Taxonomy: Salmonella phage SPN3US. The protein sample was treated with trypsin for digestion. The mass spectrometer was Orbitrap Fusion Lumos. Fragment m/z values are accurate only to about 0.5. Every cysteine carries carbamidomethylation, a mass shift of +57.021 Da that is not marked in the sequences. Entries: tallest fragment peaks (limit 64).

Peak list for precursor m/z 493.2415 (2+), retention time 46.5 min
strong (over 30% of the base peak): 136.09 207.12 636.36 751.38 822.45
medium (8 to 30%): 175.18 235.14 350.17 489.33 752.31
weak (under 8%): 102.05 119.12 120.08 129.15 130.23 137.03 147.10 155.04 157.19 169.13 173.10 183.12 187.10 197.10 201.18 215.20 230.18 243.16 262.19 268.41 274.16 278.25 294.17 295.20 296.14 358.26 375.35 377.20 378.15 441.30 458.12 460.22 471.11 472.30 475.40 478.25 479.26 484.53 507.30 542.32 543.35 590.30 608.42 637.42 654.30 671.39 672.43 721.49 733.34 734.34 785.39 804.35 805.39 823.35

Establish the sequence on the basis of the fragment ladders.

At charge 2+, a precursor m/z of 493.2415 gives a neutral mass of 984.468 Da.

y ladder (C-terminus first), start = water + proton (19.018):
y1 175.18: +156.16 = R
y2 274.16: +98.98 = V
y3 375.35: +101.19 = T
y4 489.33: +113.98 = N
y5 636.36: +147.03 = F
y6 751.38: +115.02 = D
y7 822.45: +71.07 = A
From the last y ion up to MH+: 163.03 = Y

b series, read from the N-terminus, beginning at a proton (1.007):
b2 235.14: +234.13 = possibly A + Y, or F + S, or H + P, or M(+15.99) + S
b3 350.17: +115.03 = D

The peptide YADFNTVR is the match, with a theoretical mass of 984.466 Da.

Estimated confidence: high
Peak annotations:
ion	m/z
y1	175.18
y2	274.16
y3	375.35
y4	489.33
y5	636.36
y6	751.38
y7	822.45
b2	235.14
b3	350.17
y1-H2O	157.19
y4-NH3	472.30
y6-NH3	734.34
a2	207.12
Imm-F	120.08
y5 iso1	637.42
y6 iso1	752.31
y7 iso1	823.35